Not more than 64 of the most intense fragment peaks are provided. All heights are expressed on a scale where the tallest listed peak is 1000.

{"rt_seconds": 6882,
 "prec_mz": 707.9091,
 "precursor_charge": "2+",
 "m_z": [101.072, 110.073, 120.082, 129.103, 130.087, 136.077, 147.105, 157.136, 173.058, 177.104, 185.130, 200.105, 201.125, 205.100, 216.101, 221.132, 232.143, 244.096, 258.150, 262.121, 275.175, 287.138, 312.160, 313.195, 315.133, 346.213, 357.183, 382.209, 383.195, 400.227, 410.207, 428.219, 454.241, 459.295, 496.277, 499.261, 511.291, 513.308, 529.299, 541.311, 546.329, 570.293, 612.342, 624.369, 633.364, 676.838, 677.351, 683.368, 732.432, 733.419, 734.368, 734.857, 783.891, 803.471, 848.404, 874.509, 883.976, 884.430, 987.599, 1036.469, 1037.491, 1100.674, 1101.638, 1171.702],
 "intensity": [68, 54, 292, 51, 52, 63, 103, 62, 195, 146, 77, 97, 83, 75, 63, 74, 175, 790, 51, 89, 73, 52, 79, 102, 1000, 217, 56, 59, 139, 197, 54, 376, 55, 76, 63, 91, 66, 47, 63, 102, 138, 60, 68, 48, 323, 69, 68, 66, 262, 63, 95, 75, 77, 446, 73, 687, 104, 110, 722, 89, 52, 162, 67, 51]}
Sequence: DGAAILAAVSSIAQK
Assignment confidence: 0.99
Mods: none; Precursor error: +14.8 ppm; Backbone bonds with an ion: 12 of 14; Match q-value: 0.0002; Protein: NADH-ubiquinone oxidoreductase 75 kDa subunit, mitochondrial (NDUFS1, P28331); Protein's organism: Homo sapiens; Observed mass: 1413.804 Da; Cleavage: one end was not made by the enzyme; Order not shown by the fragments: D1-G2, Q14-K15
Interpreted peaks: {"275.175": "y2", "346.213": "y3", "459.295": "y4", "546.329": "y5", "633.364": "y6", "732.432": "y7", "803.471": "y8", "874.509": "y9", "987.599": "y10", "1100.674": "y11", "173.058": "b2", "244.096": "b3", "315.133": "b4", "428.219": "b5", "612.342": "b7", "129.103": "y1-H2O", "130.087": "y1-NH3", "258.150": "y2-NH3", "529.299": "y5-NH3", "410.207": "b5-H2O", "216.101": "a3", "287.138": "a4", "400.227": "a5", "157.136": "int. AI-CO", "185.130": "int. AI", "200.105": "int. AQ", "201.125": "int. SI", "101.072": "imm. Q"}

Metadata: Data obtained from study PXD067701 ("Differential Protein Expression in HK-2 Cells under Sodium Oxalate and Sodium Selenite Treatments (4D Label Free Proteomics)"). The sample under study is from Homo sapiens. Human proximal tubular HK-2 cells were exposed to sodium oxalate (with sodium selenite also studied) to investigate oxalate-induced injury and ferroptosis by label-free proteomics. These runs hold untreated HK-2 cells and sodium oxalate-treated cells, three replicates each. The sample: strain: HK-2; material: cells. Digestion: trypsin. Spectra were recorded on Q Exactive using HCD fragmentation.